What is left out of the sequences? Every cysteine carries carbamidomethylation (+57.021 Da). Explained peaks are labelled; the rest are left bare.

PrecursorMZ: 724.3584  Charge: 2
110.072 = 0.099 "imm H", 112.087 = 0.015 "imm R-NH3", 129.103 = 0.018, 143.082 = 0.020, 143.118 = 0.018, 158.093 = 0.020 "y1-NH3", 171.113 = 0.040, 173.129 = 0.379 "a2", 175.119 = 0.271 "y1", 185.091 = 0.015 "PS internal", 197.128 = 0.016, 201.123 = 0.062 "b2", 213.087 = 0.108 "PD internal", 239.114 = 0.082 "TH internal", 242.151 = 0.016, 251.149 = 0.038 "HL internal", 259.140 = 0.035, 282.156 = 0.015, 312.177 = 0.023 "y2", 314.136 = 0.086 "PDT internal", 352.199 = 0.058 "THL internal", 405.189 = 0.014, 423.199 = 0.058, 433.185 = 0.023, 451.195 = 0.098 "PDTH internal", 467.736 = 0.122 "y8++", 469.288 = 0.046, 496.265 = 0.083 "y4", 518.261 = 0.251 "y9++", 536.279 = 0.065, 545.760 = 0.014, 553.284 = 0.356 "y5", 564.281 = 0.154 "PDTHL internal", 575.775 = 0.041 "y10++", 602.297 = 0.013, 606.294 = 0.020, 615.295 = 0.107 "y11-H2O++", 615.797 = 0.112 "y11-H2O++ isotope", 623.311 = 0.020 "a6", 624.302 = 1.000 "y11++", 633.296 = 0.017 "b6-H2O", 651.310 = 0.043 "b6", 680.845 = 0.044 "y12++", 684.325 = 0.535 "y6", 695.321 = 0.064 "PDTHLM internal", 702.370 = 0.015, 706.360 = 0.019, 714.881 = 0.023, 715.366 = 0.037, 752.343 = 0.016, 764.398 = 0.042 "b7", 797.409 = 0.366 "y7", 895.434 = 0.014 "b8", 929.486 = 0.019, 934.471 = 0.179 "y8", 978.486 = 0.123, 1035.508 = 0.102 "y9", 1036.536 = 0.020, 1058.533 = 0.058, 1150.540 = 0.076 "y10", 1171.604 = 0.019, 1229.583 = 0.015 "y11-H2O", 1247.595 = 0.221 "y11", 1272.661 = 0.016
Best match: SLPDTHLMGPSHR
How sure: firm, 99%
Competing matches: -
Modifications: none
Formula: C61H98N20O19S
Monoisotopic mass: 1446.7038 Da
Precursor mass error: -1.1 ppm
Explained intensity: 87%
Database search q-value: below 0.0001
From protein: Aldehyde dehydrogenase (FRAAL3552, Q0RJW5)
Position in protein: 141-153
Precursor neutral mass: 1446.702 Da
Residues whose order the peaks leave open: P10-S11
Probably mixed in: VAAARPYAEEITR/2 at m/z 723.89, with b2 171.113, b3 242.151, b5 469.288, b9 929.486, y8 978.486, b10 1058.533, b11 1171.604, b12 1272.661

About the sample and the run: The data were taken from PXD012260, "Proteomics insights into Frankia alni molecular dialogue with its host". Source species: Frankia alni ACN14a. Sample details: strain: ACN14a. The proteins underwent trypsin digestion. These spectra were measured on Q Exactive.